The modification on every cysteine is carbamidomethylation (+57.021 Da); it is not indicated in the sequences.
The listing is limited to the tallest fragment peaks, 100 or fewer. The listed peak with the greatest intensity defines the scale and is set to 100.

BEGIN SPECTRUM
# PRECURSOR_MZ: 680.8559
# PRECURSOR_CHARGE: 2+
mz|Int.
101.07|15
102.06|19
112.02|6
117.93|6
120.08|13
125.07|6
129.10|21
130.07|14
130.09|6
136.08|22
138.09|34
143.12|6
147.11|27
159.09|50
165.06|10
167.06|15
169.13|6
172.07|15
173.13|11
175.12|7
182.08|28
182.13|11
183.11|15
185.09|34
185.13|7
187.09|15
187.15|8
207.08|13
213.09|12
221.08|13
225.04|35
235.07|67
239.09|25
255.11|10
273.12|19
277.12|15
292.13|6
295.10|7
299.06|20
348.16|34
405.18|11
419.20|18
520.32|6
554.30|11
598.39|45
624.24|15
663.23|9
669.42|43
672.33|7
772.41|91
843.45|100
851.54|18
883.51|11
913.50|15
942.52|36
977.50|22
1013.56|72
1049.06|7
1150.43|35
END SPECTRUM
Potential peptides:
1. M[Dioxidation]AIAVAPVTNWR | fairly confident
Formula: C60H97N17O17S | Monoisotopic mass: 1359.6969 Da | Mass error: +0.3 ppm | Explained intensity: 38% | Bonds covered: 6 of 11 | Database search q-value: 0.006 | Precursor neutral mass: 1359.697 Da | Stretches of unproven order: M1-A2, P7-W11
What each peak is: 843.45 (y7); 772.41 (y6); 1013.56 (y9); 235.07 (b2); 159.09 (imm W); 942.52 (y8); 348.16 (b3); 419.20 (b4); 207.08 (a2); 175.12 (y1)

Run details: The sample originates from Flavobacterium johnsoniae. The sample: strain: CJ1827 (streptomycin-resistant derivative of ATCC 17061); material: cell lysate; medium: Casitone Yeast Extract (CYE); extract: anti-GFP co-immunoprecipitation after DSSO cross-linking. Peptides were generated by digestion with trypsin. The spectra were recorded on Q Exactive Plus. Peaks come from MaxQuant's processed lists, in which most multiply charged fragments are given as 1+.